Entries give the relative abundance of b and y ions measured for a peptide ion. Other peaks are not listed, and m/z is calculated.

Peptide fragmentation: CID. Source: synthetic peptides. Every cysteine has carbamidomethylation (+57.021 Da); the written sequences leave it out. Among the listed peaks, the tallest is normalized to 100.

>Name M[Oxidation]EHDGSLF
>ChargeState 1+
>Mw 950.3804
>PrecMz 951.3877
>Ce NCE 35
idx	ProductMz	height	ion
1	804.35	6	y7
2	786.31	100	b7
3	675.31	76	y6
4	673.22	30	b6
5	586.19	11	b5
6	538.25	1	y5
7	529.17	21	b4
8	414.14	10	b3
9	277.09	1	b2

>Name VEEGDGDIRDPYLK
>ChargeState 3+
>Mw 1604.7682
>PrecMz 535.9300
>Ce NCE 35
idx	ProductMz	height	ion
1	1076.57	1	y9
2	1019.55	1	y8
3	971.44	1	b9
4	904.53	1	y7
5	815.34	1	b8
6	753.86	17	y13++
7	730.34	1	b13++
8	702.26	7	b7
9	689.34	100	y12++
10	673.80	1	b12++
11	635.34	1	y5
12	624.81	17	y11++
13	596.30	1	y10++
14	592.26	1	b11++
15	587.23	1	b6
16	543.74	1	b10++
17	538.79	1	y9++
18	530.21	1	b5
19	520.31	11	y4
20	510.28	1	y8++
21	486.23	1	b9++
22	452.77	26	y7++
23	423.26	1	y3
24	415.18	1	b4
25	396.22	1	y6++
26	358.16	2	b3
27	318.17	1	y5++
28	260.20	1	y2
29	229.12	11	b2
30	212.13	1	y3++

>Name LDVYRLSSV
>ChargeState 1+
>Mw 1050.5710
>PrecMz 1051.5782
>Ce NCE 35
idx	ProductMz	height	ion
1	938.49	1	y8
2	934.50	4	b8
3	847.47	2	b7
4	823.47	100	y7
5	760.44	1	b6
6	724.40	10	y6
7	647.35	6	b5
8	561.34	1	y5
9	491.25	1	b4
10	405.23	1	y4
11	328.19	1	b3
12	292.15	1	y3

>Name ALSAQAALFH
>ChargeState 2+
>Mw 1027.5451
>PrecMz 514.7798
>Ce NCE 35
idx	ProductMz	height	ion
1	957.52	1	y9
2	873.48	5	b9
3	844.43	100	y8
4	757.40	17	y7
5	726.41	10	b8
6	686.36	31	y6
7	613.33	26	b7
8	558.30	35	y5
9	542.29	12	b6
10	487.27	29	y4
11	479.26	4	y9++
12	471.26	15	b5
13	422.72	28	y8++
14	416.23	41	y3
15	379.20	1	y7++
16	343.68	9	y6++
17	343.20	9	b4
18	303.15	12	y2
19	272.16	8	b3
20	185.13	19	b2
21	156.08	2	y1

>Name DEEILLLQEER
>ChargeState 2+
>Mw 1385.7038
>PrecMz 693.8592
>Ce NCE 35
idx	ProductMz	height	ion
1	1212.60	16	b10
2	1142.64	7	y9
3	1083.56	21	b9
4	1013.60	15	y8
5	954.51	24	b8
6	900.51	72	y7
7	826.46	94	b7
8	787.43	76	y6
9	713.37	70	b6
10	674.35	100	y5
11	636.35	1	y10++
12	600.29	59	b5
13	571.82	11	y9++
14	561.26	95	y4
15	507.30	1	y8++
16	487.20	41	b4
17	433.20	43	y3
18	374.12	29	b3
19	337.68	1	y5++
20	304.16	16	y2
21	245.08	8	b2

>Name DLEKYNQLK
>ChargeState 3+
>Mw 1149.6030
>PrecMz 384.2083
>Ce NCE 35
idx	ProductMz	height	ion
1	891.42	1	b7
2	793.46	1	y6
3	763.36	1	b6
4	665.36	2	y5
5	649.32	1	b5
6	518.30	7	y8++
7	502.30	7	y4
8	486.26	5	b4
9	461.75	100	y7++
10	446.21	4	b7++
11	397.23	14	y6++
12	388.26	3	y3
13	358.16	3	b3
14	333.18	3	y5++
15	325.16	2	b5++
16	260.20	3	y2
17	229.12	20	b2
18	194.63	1	y3++
19	147.11	4	y1

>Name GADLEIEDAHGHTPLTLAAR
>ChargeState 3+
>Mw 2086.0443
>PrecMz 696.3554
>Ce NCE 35
idx	ProductMz	height	ion
1	1346.60	2	b13
2	1245.55	4	b12
3	1244.69	3	y12
4	1173.65	1	y11
5	1108.49	1	b11
6	1051.47	9	b10
7	1036.59	3	y10
8	1015.52	3	y19++
9	980.00	19	y18++
10	922.49	25	y17++
11	921.46	7	b18++
12	914.41	5	b9
13	885.94	2	b17++
14	865.94	95	y16++
15	843.37	9	b8
16	842.51	9	y8
17	829.39	2	b16++
18	801.42	100	y15++
19	778.87	4	b15++
20	744.88	36	y14++
21	741.46	42	y7
22	728.35	6	b7
23	722.33	3	b14++
24	680.36	19	y13++
25	673.80	33	b13++
26	644.41	4	y6
27	623.28	27	b12++
28	622.85	27	y12++
29	599.30	18	b6
30	587.33	14	y11++
31	531.32	37	y5
32	526.24	1	b10++
33	518.80	3	y10++
34	490.29	2	y9++
35	486.22	16	b5
36	430.28	2	y4
37	421.76	3	y8++
38	371.23	6	y7++
39	357.18	8	b4
40	317.19	2	y3
41	266.17	2	y5++
42	246.16	1	y2
43	244.09	9	b3

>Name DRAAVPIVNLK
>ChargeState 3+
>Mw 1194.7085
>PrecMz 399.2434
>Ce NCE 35
idx	ProductMz	height	ion
1	853.55	1	y8
2	822.48	1	b8
3	782.51	1	y7
4	723.41	1	b7
5	683.45	9	y6
6	610.33	1	b6
7	586.39	3	y5
8	513.28	37	b5
9	473.31	8	y4
10	468.77	1	b9++
11	427.28	1	y8++
12	414.21	8	b4
13	411.75	1	b8++
14	391.76	9	y7++
15	374.24	2	y3
16	362.21	4	b7++
17	343.17	13	b3
18	342.23	100	y6++
19	305.67	10	b6++
20	272.14	2	b2
21	260.20	1	y2
22	257.14	4	b5++
23	237.16	1	y4++
24	207.61	1	b4++
25	172.09	1	b3++
26	147.11	2	y1

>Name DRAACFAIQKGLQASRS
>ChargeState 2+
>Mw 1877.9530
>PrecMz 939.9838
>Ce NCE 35
idx	ProductMz	height	ion
1	1617.82	1	b15
2	1607.83	4	y15
3	1536.80	1	y14
4	1530.78	1	b14
5	1465.76	3	y13
6	1459.75	2	b13
7	1331.69	2	b12
8	1305.73	3	y12
9	1218.60	2	b11
10	1161.58	7	b10
11	1158.66	5	y11
12	1087.62	5	y10
13	1033.49	7	b9
14	974.54	7	y9
15	905.43	10	b8
16	887.46	51	b16++
17	882.47	100	y16++
18	846.48	8	y8
19	809.41	3	b15++
20	804.42	3	y15++
21	792.35	5	b7
22	765.90	2	b14++
23	733.38	2	y13++
24	730.38	5	b13++
25	721.31	5	b6
26	718.38	8	y7
27	666.35	1	b12++
28	661.36	3	y6
29	653.37	1	y12++
30	609.81	2	b11++
31	581.30	2	b10++
32	574.24	2	b5
33	548.28	2	y5
34	544.31	4	y10++
35	517.25	1	b9++
36	453.22	1	b8++
37	420.22	1	y4
38	414.21	1	b4
39	349.18	1	y3
40	343.17	1	b3
41	272.14	1	b2